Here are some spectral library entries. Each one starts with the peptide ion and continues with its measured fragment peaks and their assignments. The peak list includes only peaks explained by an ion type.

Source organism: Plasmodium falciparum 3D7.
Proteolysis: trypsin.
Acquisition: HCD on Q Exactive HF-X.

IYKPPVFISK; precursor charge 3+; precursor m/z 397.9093
84.082;44 <imm(K-NH3)>
86.097;94 <imm(L/I)>
120.081;33 <imm(F)>
129.103;100 <y1-H2O>
130.087;24 <y1-NH3>
147.113;28 <y1>
234.147;11 <y2>
249.160;6 <a2>
294.183;12 <internal PPV>
394.240;11 <y7++>
494.299;8 <y4>
554.338;2 <internal PPVFI>
593.364;5 <y5>
690.418;6 <y6>
787.472;23 <y7>
Confidence: 99%

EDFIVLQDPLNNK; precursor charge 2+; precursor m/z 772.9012
120.081;100 <imm(F)>
129.103;89 <y1-H2O>
147.113;61 <y1>
245.077;73 <b2>
325.188;18 <internal PLN>
374.135;18 <b3-H2O>
375.201;17 <y3>
392.145;74 <b3>
487.222;13 <b4-H2O>
505.230;24 <b4>
585.338;86 <y5>
604.296;13 <b5>
700.370;23 <y6>
811.405;16 <y7-NH3>
828.429;13 <y7>
941.507;52 <y8>
1040.573;49 <y9>
Confidence: 99%